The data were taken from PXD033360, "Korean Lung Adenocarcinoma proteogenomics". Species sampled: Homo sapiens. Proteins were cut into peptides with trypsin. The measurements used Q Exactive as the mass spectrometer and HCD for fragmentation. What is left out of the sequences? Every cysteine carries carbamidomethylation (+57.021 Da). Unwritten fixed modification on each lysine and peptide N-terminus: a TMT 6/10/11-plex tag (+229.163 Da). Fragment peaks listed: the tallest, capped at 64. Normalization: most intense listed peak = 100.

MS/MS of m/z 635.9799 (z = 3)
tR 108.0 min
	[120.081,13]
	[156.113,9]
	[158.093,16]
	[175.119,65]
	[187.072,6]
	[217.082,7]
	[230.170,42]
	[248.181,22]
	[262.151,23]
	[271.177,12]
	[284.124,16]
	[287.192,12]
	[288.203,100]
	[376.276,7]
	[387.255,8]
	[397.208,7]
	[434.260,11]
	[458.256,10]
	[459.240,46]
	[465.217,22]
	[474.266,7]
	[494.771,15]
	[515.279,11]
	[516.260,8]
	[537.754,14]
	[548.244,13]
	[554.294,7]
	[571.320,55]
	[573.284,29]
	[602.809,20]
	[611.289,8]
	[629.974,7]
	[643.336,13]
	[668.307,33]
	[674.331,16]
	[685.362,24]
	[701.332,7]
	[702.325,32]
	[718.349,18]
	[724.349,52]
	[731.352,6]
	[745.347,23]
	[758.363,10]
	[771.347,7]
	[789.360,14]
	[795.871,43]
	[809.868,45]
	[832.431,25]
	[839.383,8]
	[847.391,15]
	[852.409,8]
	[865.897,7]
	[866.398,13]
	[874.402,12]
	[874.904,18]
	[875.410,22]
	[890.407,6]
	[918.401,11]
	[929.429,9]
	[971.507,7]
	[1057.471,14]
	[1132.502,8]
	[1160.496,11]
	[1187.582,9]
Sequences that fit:
1) GGDGGESERFNPGELR [0.99]
Modifications: only the fixed ones; Backbone bonds with an ion: 14 of 15; Organism: Homo sapiens; Order not fixed by the main ion series: G2-D3
Fragment matches: 120.081 [immonium F], 158.093 [y1-NH3], 175.119 [y1], 187.072 [int GE], 217.082 [int ES], 230.170 [tag ion], 271.177 [y2-NH3], 284.124 [int PGE], 287.192 [b1], 288.203 [y2], 397.208 [int PGEL], 459.240 [b3], 474.266 [y4], 494.771 [y8++], 516.260 [b4], 537.754 [b9++], 554.294 [y5-NH3], 571.320 [y5], 573.284 [b5], 602.809 [y10++], 611.289 [b10++], 629.974 [p-H2O+++], 668.307 [b11++], 674.331 [a6], 685.362 [y6], 702.325 [b6], 724.349 [y13++], 745.347 [b13++], 771.347 [b7-H2O], 789.360 [b7], 809.868 [b14++], 832.431 [y7], 890.407 [a8], 918.401 [b8], 971.507 [y8-NH3], 1057.471 [b9-NH3], 1187.582 [y10-NH3]